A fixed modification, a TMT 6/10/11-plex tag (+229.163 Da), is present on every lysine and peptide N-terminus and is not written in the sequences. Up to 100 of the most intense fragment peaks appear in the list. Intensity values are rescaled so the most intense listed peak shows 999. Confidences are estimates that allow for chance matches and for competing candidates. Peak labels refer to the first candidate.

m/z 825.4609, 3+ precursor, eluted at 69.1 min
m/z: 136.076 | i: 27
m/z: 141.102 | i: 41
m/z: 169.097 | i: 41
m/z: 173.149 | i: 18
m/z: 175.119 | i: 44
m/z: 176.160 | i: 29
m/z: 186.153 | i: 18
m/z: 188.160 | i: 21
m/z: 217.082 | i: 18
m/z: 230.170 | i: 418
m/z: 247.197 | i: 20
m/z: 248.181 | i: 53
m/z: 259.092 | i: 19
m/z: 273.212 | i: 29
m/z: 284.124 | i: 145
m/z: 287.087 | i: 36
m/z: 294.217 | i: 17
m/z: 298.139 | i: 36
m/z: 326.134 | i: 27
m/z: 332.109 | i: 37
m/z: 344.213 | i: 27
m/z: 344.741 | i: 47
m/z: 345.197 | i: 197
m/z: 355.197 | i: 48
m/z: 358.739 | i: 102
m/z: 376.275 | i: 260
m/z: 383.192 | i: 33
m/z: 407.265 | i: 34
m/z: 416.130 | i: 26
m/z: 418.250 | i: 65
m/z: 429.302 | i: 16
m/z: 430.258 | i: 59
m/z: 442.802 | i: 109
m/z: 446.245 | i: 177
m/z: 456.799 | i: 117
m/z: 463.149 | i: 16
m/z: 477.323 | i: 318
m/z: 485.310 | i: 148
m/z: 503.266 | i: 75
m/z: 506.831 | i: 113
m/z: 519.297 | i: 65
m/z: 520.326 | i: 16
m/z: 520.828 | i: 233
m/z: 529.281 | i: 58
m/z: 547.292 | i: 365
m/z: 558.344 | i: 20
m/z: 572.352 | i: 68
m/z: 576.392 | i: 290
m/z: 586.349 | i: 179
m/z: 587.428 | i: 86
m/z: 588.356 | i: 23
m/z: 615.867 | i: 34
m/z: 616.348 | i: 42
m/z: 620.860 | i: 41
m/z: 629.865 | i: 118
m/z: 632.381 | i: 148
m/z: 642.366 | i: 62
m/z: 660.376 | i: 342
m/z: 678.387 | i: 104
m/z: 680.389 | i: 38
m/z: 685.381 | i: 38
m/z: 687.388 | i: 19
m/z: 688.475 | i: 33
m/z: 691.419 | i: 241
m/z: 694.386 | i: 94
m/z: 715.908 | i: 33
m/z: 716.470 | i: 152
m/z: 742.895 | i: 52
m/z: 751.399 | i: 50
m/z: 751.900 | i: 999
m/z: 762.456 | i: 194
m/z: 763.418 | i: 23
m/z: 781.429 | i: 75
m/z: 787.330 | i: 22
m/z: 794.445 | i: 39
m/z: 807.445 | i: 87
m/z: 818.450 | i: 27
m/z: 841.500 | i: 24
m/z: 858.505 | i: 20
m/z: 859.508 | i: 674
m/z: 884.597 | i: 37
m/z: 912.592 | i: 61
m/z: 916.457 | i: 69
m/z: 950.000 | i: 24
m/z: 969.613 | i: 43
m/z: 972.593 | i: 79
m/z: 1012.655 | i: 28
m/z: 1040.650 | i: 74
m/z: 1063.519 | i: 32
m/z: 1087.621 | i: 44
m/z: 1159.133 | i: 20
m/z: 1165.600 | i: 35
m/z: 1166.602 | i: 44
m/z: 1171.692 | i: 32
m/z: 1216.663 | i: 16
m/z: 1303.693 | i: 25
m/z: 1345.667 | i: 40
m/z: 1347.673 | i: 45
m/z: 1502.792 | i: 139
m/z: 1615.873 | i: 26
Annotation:
- y1 +K, 376.275
- y2 +T, 477.323
- y3 +V, 576.392
- y4 +D, 691.419
- y5 +A, 762.456
- y6 +P, 859.508
- y6(2+), 430.258
- y7 +L, 972.593
- y8 +D, 1087.621
- y9 +E, 1216.663
- y10 +S, 1303.693
- b1 +K, 587.428
- b1(2+), 294.217
- b2 +E, 716.470
- b2(2+), 358.739
- b3(2+) +P, 407.265
- b4 +V, 912.592
- b4(2+), 456.799
- b5 +G, 969.613
- b5(2+), 485.310
- b6 +A, 1040.650
- b6(2+), 520.828
- b7 +M, 1171.692
- b7(2+), 586.349
- b8(2+) +S, 629.865
- b9(2+) +E, 694.386
- b10 +D, 1502.792
- b10(2+), 751.900
- b11 +L, 1615.873
- b14(2+) +PAD, 950.000
- y6-H2O, 841.500
- b8-H2O(2+), 620.860
- b9-H2O(2+), 685.381
- b10-H2O(2+), 742.895
- a2, 688.475
- a4, 884.597
- a6, 1012.655
- int PA-CO, 141.102
- int PA, 169.097
- int SE, 217.082
- int PAD, 284.124
- int SED, 332.109
- int EPVG, 383.192
- int MSED, 463.149
- cleaved tag, 230.170
Sequence: KEPVGAMSEDLPADVTK
Certainty: 0.99
Other candidates: none in contention
PTMs: only the fixed ones
Taxon: Drosophila melanogaster
Observed mass: 2473.361 Da

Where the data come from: The sample under study is from Drosophila melanogaster. Sample details: run type: fraction series; strain: w1118; material: thorax (skeletal muscle), male; mixed conditions: age 1 week and 8 weeks; fraction: 12. The proteins had been digested by trypsin. Mass spectrometer: Orbitrap Fusion. Fragmentation method: HCD.